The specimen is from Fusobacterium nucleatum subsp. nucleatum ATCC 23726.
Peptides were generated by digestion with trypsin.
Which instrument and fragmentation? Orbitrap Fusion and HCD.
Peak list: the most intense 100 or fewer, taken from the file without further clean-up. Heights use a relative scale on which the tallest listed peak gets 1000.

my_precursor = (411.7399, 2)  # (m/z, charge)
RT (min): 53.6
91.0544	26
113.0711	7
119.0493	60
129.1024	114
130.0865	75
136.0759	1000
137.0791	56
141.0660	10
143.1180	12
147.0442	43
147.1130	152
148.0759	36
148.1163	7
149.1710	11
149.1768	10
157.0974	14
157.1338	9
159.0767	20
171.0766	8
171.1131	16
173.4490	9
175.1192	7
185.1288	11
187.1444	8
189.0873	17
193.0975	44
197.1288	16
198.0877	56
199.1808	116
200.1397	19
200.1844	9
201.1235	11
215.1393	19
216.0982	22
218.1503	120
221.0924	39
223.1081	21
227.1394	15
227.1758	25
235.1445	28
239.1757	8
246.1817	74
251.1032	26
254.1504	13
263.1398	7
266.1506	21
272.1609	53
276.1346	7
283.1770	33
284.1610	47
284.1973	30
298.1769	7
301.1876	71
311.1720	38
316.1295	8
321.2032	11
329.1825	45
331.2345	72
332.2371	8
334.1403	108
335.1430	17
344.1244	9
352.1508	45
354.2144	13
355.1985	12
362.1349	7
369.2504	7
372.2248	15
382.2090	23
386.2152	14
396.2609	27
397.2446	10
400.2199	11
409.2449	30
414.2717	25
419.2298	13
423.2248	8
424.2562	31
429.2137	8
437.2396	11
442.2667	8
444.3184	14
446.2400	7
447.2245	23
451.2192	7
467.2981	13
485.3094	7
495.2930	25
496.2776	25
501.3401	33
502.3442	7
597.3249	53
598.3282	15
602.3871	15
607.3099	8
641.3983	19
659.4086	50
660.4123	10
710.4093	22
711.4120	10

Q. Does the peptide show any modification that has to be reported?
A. No, there is none to report.

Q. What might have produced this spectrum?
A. YGTGLLAK
Confidence in the match: 99%

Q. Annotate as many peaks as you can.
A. 147.1130 y1, 218.1503 y2, 331.2345 y3, 444.3184 y4, 501.3401 y5, 602.3871 y6, 659.4086 y7, 221.0924 b2, 129.1024 y1-H2O, 130.0865 y1-NH3, 200.1397 y2-H2O, 201.1235 y2-NH3, 641.3983 y7-H2O, 321.2032 y7-H2O 2+, 193.0975 a2, 141.0660 int(GT-H2O), 143.1180 int(GL-CO), 157.1338 int(LA-CO), 159.0767 int(GT), 171.1131 int(GL), 185.1288 int(LA), 198.0877 int(GTG-H2O), 216.0982 int(GTG), 254.1504 int(TGL-H2O), 272.1609 int(TGL), 284.1973 int(GLL), 329.1825 int(GTGL), 136.0759 imm. Y, 137.0791 imm. Y 13C, 148.1163 y1 13C, 332.2371 y3 13C, 502.3442 y5 13C, 660.4123 y7 13C
Probable second peptide in the scan: ILTSYVK [z=2] - 227.1758 b2, 246.1817 y2, 409.2449 y3, 496.2776 y4, 597.3249 y5, 710.4093 y6